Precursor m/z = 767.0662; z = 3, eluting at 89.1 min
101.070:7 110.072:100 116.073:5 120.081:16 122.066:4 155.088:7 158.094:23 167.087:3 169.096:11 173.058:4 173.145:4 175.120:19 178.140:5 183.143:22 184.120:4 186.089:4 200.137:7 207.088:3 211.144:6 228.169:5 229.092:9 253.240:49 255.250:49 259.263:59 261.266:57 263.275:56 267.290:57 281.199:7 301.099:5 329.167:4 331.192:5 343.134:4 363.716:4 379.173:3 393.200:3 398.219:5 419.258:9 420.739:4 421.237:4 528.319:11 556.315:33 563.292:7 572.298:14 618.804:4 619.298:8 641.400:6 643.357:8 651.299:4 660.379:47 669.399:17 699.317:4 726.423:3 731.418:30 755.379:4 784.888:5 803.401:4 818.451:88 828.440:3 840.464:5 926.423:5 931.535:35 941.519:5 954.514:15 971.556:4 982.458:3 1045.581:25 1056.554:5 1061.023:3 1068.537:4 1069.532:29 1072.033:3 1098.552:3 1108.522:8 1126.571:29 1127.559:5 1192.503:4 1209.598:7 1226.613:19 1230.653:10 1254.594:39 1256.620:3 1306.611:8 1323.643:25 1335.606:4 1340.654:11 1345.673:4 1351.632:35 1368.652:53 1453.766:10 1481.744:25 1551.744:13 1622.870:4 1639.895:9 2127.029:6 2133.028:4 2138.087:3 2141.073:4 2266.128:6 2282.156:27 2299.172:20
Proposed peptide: (tmtpro)-NHLGNNDGQNLSAPLQFR
Confidence: confident
Competing matches: nothing close
Modifications: a TMTpro tag on the N-terminus | Molecular formula: C92[13C]7H156N30[15N]2O31 | Calculated mass: 2298.1790 Da | Precursor error: -1.0 ppm | Bonds covered: 14 of 17 | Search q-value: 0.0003
Annotation: 101.070 -> imm Q, 110.072 -> imm H, 120.081 -> imm F, 158.094 -> y1-NH3, 169.096 -> int AP, 175.120 -> y1, 186.089 -> int GQ, 211.144 -> int PL, 229.092 -> int NN, 363.716 -> b4++, 419.258 -> b1, 420.739 -> b5++, 528.319 -> a2, 556.315 -> b2, 618.804 -> b9-H2O++, 619.298 -> b9-NH3++, 641.400 -> a3, 643.357 -> y5-NH3, 660.379 -> y5, 669.399 -> b3, 726.423 -> b4, 731.418 -> y6, 784.888 -> b12++, 818.451 -> y7, 840.464 -> b5, 931.535 -> y8, 954.514 -> b6, 1045.581 -> y9, 1069.532 -> b7, 1126.571 -> b8, 1226.613 -> a9, 1230.653 -> y11, 1254.594 -> b9, 1340.654 -> a10, 1345.673 -> y12, 1351.632 -> b10-NH3, 1368.652 -> b10, 1481.744 -> b11, 1551.744 -> b12-NH3, 2299.172 -> p

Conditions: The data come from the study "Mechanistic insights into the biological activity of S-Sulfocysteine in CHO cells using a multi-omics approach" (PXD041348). The sample is from Cricetulus griseus. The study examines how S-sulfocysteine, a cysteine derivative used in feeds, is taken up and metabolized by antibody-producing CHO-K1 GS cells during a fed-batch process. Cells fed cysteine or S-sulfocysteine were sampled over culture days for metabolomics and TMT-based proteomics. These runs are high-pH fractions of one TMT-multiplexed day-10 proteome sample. The sample: run type: fraction series; strain: CHO-K1 GS; material: cells; extract: tryptic peptides, high pH reversed-phase fraction; fraction: fraction 3. The peptides come from proteins digested with trypsin. Spectra from timsTOF Pro.